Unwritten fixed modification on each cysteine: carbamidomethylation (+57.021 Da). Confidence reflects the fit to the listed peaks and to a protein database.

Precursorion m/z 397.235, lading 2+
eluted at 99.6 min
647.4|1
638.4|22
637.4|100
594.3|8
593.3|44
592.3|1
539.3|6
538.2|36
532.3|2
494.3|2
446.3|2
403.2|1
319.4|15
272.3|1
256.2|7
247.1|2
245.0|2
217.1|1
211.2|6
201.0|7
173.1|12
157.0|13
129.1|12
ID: GVVFPFK, 0.99
Theoretical neutral mass: 792.4534 Da
Matched intensity: 70%
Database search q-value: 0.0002
Source protein: Carbamoyl phosphate synthase large subunit (carB, A0A1Z3NB39)
Taxon: Bdellovibrio bacteriovorus
Precursor neutral mass: 792.455 Da
Residues whose order the peaks leave open: G1-V2, P5-F6
Peak identities: 637.4 y5+, 538.2 y4+, 638.4 y5+ 13C, 319.4 y5++, 157.0 b2+, 129.1 a2+ or y1-H2O+, 256.2 b3+, 539.3 y4+ 13C, 403.2 b4+, 647.4 b6+

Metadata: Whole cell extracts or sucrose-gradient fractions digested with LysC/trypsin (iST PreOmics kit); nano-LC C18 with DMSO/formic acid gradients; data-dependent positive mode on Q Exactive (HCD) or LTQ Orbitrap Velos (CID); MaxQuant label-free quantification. Sample details: organism: Bdellovibrio bacteriovorus; material: cells; extract: sucrose gradient top fraction (soluble cytosolic proteins); method: LTQ Orbitrap Velos, CID, 120 min stepped gradient. Proteins were proteolysed with trypsin. Fragmentation mode: CID. Fragment m/z values are accurate only to about 0.5.